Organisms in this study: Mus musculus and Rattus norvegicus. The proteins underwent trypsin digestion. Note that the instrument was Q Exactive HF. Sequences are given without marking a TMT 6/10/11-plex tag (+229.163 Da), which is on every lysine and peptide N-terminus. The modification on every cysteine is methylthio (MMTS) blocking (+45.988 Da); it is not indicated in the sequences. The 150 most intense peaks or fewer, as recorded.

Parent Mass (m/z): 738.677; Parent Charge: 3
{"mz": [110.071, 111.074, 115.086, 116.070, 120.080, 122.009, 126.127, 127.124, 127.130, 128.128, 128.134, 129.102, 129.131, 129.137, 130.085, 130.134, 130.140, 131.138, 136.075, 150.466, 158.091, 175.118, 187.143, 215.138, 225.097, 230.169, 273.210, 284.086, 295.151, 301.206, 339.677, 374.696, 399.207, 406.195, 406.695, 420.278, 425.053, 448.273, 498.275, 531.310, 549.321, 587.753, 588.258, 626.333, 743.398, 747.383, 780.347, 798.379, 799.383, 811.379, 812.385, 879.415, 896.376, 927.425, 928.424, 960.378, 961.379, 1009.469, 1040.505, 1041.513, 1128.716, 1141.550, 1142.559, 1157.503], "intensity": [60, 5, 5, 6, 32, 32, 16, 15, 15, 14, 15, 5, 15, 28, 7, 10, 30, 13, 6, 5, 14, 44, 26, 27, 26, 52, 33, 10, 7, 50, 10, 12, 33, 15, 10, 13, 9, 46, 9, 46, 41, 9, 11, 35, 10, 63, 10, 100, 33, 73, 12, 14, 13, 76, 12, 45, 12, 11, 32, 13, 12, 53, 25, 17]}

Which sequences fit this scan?
AFTM[Oxidation]DCITLEGDQVSHR (0.99)

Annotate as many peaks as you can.
175.118 (y1), 399.207 (y3), 498.275 (y4), 626.333 (y5), 798.379 (y7), 927.425 (y8), 1040.505 (y9), 1141.550 (y10), 301.206 (b1), 448.273 (b2), 549.321 (b3), 811.379 (b5), 960.378 (b6), 158.091 (y1-NH3), 295.151 (y2-NH3), 531.310 (b3-H2O), 747.383 (b5-CH4SO), 896.376 (b6-CH4SO), 1009.469 (b7-CH4SO), 273.210 (a1), 420.278 (a2), 187.143 (int IT-CO), 215.138 (int IT), 225.097 (int SH), 110.071 (imm(H)), 120.080 (imm(F)), 230.169 (intact tag), 126.127 (reporter), 127.124 (reporter), 127.130 (reporter), 128.128 (reporter), 128.134 (reporter), 129.131 (reporter), 129.137 (reporter), 130.134 (reporter), 130.140 (reporter), 131.138 (reporter), 111.074 (imm(H) isotope), 799.383 (y7 isotope), 812.385 (b5 isotope), 928.424 (y8 isotope), 961.379 (b6 isotope), 1041.513 (y9 isotope), 1142.559 (y10 isotope)

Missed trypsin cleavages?
None were missed.

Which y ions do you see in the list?
y1, y3, y4, y5, y7, y8, y9 and y10.

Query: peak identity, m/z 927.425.
The signal at m/z 927.425 corresponds to y8, namely the last 8 residues (EGDQVSHR), charge 1+.

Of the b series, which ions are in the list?
b1, b2, b3, b5 and b6.